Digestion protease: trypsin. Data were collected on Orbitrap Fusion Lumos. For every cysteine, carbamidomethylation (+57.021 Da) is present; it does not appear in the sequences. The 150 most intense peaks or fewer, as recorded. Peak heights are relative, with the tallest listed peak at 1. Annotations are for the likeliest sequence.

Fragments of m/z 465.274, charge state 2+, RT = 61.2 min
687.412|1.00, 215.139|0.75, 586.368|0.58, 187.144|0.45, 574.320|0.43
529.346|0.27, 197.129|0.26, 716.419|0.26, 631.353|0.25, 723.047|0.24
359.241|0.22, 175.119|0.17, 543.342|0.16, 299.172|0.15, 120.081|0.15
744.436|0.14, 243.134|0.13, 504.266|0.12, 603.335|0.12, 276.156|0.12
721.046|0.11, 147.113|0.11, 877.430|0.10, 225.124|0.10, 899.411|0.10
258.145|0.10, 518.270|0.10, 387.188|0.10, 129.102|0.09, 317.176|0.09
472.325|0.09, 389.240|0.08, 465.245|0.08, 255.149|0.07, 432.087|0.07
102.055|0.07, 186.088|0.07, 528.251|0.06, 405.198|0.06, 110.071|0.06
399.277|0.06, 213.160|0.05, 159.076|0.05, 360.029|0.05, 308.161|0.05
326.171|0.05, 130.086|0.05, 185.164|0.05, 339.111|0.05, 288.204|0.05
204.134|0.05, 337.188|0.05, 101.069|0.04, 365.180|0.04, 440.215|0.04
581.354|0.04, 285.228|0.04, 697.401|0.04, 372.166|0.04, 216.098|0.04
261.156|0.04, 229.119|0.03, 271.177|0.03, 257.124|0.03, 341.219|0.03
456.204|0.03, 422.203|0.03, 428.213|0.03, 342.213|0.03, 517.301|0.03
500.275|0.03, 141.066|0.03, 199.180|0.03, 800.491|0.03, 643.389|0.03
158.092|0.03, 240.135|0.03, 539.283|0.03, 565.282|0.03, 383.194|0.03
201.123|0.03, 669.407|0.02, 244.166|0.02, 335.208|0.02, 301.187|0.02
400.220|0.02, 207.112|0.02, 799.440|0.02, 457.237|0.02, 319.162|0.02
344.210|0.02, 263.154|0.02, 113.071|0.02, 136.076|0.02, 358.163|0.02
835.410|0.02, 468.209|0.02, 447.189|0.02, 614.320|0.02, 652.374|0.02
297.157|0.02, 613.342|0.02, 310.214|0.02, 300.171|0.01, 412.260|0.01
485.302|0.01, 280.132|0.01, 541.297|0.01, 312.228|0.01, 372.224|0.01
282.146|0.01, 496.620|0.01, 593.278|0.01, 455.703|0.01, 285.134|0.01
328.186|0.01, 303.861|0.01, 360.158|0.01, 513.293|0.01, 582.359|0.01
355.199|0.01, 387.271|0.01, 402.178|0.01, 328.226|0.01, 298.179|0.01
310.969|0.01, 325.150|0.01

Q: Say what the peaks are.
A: y1 +R = 175.119; y2 +L = 288.204; y3 +A = 359.241; y4 +I = 472.325; y5 +G = 529.346; y6 +G = 586.368; y7 +T = 687.412; y7++ = 344.210; y8 +L = 800.491; b2 +EL = 243.134; y1-NH3 = 158.092; y2-NH3 = 271.177; y3-NH3 = 342.213; y7-H2O = 669.407; y7-H2O++ = 335.208; b2-H2O = 225.124; b3-H2O = 326.171; b4-H2O = 383.194; b5-H2O = 440.215; a1 = 102.055; a2 = 215.139; int. TGG = 216.098; int. GGIA = 299.172

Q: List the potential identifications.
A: ELTGGIALR
Certainty: 99%
Probably mixed in: TLLVVEEK, charge 2, m/z 465.78; its peaks: y1 = 147.113; y2 = 276.156; b3 = 328.226; y3 = 405.198; y4 = 504.266; y5 = 603.335; y6 = 716.419